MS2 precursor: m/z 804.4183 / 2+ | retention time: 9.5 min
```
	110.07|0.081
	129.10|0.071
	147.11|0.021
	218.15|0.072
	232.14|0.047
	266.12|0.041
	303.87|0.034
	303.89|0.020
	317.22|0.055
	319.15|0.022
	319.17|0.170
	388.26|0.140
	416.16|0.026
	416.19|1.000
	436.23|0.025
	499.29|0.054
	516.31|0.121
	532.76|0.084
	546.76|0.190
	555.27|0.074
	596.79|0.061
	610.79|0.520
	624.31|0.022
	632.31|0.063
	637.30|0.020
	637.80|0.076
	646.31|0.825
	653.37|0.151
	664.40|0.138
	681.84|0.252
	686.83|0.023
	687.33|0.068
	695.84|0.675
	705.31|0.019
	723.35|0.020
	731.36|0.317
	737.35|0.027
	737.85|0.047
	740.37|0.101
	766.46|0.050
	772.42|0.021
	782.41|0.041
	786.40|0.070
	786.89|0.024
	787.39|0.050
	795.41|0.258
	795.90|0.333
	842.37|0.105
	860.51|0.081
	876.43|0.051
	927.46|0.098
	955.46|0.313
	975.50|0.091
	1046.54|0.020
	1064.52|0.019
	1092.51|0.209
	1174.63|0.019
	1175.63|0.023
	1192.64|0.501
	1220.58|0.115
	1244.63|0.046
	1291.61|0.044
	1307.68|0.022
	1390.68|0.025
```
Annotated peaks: 110.07 (imm. H), 129.10 (y1-H2O), 147.11 (y1), 218.15 (y2), 266.12 (int. HQ), 317.22 (y3), 388.26 (y4), 416.19 (b4), 436.23 (int. HQAV), 499.29 (y5-NH3), 516.31 (y5), 546.76 (b10++), 610.79 (b11++), 637.30 (b12-H2O++), 637.80 (b12-NH3++), 646.31 (b12++), 653.37 (y6), 686.83 (b13-H2O++), 687.33 (b13-NH3++), 695.84 (b13++), 705.31 (b7), 731.36 (b14++), 766.46 (y7), 795.41 (parent-H2O++), 795.90 (parent-NH3++), 842.37 (b8), 927.46 (a9), 955.46 (b9), 1064.52 (a10), 1092.51 (b10), 1174.63 (y11-H2O), 1175.63 (y11-H2O M+1), 1192.64 (y11), 1220.58 (b11), 1291.61 (b12), 1307.68 (y12), 1390.68 (b13)
First choice: RGSN(deam)TTSHLHQAVAK - high
Explained intensity: 80%
Bonds covered: 10 of 14
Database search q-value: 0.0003
Protein's organism: Homo sapiens
Measured neutral mass: 1606.822 Da
Order taken from the database: R1-S3, T5-S7

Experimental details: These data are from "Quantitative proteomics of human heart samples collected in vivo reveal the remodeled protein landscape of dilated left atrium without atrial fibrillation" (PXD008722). The sample originates from Homo sapiens. Experimental condition: material: right atrium biopsy; clinical group: mitral valve regurgitation; fraction: 2. Protease used: trypsin. Note that the data were acquired on Q Exactive with HCD fragmentation.